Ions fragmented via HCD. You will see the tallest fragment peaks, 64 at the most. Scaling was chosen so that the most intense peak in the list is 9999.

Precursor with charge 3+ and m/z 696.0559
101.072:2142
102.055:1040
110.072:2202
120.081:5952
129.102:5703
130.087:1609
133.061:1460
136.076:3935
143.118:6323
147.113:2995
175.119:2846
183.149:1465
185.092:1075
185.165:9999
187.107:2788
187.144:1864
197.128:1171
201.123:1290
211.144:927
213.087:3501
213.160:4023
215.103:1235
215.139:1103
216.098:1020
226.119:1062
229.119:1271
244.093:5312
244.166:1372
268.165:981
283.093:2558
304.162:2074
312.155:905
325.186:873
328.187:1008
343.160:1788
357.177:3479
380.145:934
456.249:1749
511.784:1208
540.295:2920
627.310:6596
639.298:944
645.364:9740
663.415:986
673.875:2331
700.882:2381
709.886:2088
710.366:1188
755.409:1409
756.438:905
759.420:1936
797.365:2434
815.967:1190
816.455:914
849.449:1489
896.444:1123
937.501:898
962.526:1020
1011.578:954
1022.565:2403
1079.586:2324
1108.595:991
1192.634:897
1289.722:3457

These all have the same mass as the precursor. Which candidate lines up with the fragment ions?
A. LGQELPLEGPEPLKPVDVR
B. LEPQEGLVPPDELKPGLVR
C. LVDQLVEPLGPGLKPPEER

Answer: C
Series b and y, matched ions: 2 for A, 1 for B and 17 for C.

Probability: 0.99
Fragment ions:
a2	185.165
y12^2	645.364
y5	627.310
DQ internal	244.093
b2	213.160
DQL internal	357.177
y12	1289.722
y10^2	540.295
y1	175.119
VD-28 internal	187.107
y9	1022.565
y13-18^2	700.882
y10	1079.586
imm Q	101.072
y13^2	709.886
y2	304.162
y14^2	759.420
VDQ internal	343.160
b4	456.249
PL-28 internal	183.149
y6	755.409
VE-28 internal	201.123
VE internal	229.119
VD internal	215.103
y9^2	511.784
y15^2	815.967
imm E	102.055
DQ-28 internal	216.098
b3	328.187
PLG internal	268.165
PL internal	211.144
y17^2	937.501
LGPG internal	325.186